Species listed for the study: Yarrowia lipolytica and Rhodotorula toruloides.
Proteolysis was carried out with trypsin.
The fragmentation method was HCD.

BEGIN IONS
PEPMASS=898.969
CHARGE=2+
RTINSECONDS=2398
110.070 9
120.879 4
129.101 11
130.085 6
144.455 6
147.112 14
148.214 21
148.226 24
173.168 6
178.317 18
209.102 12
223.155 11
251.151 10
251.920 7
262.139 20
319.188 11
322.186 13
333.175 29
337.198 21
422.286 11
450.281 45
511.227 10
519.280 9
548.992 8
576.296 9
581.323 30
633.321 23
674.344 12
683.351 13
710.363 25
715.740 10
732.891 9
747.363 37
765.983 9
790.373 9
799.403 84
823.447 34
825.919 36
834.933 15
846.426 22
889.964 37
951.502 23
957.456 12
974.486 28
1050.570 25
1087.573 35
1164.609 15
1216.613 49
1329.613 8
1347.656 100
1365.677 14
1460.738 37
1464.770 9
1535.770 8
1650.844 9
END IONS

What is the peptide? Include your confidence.
KAHLMEIQVNGGSVADK, probability 0.99

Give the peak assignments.
1347.656 -> y_13; 799.403 -> y_15^2; 1216.613 -> y_12; 450.281 -> b_4; 1460.738 -> y_14; 747.363 -> y_8; 889.964 -> p-H2O^2; 825.919 -> b_16^2; 1087.573 -> y_11; 823.447 -> b_7; 581.323 -> b_5; 333.175 -> y_3; 974.486 -> y_10; 1050.570 -> b_9; 710.363 -> b_6; 951.502 -> b_8; 633.321 -> y_7; 846.426 -> y_9; 337.198 -> b_3; 262.139 -> y_2; 1164.609 -> b_10; 834.933 -> y_16^2; 1365.677 -> b_13; 147.112 -> y_1; 683.351 -> b_13^2; 322.186 -> internal AHL; 209.102 -> internal AH; 674.344 -> y_13^2; 957.456 -> y_10-NH3; 129.101 -> y_1-H2O; 319.188 -> b_3-H2O; 223.155 -> internal HL-CO; 422.286 -> a_4; 251.151 -> internal HL; 1464.770 -> b_14; 1650.844 -> b_16; 110.070 -> imm(H); 732.891 -> b_14^2; 519.280 -> y_5; 576.296 -> y_6; 1535.770 -> b_15; 130.085 -> y_1-NH3

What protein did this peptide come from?
BY PROTMAP: gi|342319576|gb|EGU11523.1| 60S ribosomal protein L3 [Rhodotorula glutinis ATCC 204091] (FGENESH: predicted gene_6.36, A0A0K3CE84, Rhodotorula toruloides), residues 226 to 242 (shared; other genes: 3).

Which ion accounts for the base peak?
m/z 1347.656 corresponds to y_13, i.e. the last 13 residues (MEIQVNGGSVADK), charge 1+.

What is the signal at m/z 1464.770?
Ion b_14 is the peak at m/z 1464.770: the first 14 residues (KAHLMEIQVNGGSV), charge 1+.

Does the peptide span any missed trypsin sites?
Cleavage did not occur after K1; the total is 1.